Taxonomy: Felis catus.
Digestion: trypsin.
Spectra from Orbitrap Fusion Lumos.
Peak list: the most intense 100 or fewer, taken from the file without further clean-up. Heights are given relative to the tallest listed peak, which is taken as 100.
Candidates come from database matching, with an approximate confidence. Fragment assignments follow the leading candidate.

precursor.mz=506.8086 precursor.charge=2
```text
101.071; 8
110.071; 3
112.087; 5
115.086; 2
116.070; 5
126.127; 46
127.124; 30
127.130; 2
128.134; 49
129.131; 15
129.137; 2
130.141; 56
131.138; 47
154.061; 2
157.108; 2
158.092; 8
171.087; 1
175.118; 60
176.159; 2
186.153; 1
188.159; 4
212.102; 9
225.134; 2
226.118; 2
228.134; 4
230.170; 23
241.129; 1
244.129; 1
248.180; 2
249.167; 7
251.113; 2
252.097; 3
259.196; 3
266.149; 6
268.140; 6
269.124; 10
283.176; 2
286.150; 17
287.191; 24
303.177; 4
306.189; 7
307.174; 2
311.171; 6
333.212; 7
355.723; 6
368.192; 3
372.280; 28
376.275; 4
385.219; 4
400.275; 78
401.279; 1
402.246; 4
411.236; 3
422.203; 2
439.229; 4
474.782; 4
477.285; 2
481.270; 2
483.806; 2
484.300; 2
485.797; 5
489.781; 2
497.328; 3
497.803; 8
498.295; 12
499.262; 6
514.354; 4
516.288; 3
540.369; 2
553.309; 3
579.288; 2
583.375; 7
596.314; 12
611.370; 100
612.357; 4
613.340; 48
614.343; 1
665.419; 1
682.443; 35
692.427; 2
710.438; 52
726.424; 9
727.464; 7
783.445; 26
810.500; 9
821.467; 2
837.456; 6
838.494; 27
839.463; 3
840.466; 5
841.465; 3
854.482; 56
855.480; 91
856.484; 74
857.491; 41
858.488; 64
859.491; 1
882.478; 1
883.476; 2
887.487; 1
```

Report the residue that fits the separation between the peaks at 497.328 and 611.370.
A gap of 114.042 fits asparagine (N), residue mass 114.043.

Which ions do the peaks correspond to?
175.12: y1 | 303.18: y2 | 402.25: y3 | 516.29: y4 | 613.34: y5 | 307.17: y5^2 | 726.42: y6 | 287.19: b1 | 400.28: b2 | 497.33: b3 | 611.37: b4 | 710.44: b5 | 838.49: b6 | 157.11: y1-H2O | 158.09: y1-NH3 | 286.15: y2-NH3 | 385.22: y3-NH3 | 499.26: y4-NH3 | 596.31: y5-NH3 | 692.43: b5-H2O | 821.47: b6-NH3 | 259.20: a1 | 372.28: a2 | 583.38: a4 | 682.44: a5 | 810.50: a6 | 497.80: parent-H2O^2 | 498.30: parent-NH3^2 | 212.10: internal-PN | 228.13: internal-VQ | 311.17: internal-PNV | 439.23: internal-PNVQ | 101.07: immonium Q | 112.09: immonium R-NH3 | 230.17: intact tag | 126.13: tag reporter | 127.12: tag reporter | 127.13: tag reporter | 128.13: tag reporter | 129.13: tag reporter | 129.14: tag reporter | 130.14: tag reporter | 131.14: tag reporter | 401.28: b2 13C | 614.34: y5 13C

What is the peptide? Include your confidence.
#1 (tmt)-GLPNVQR: confident

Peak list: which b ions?
b1, b2, b3, b4, b5 and b6.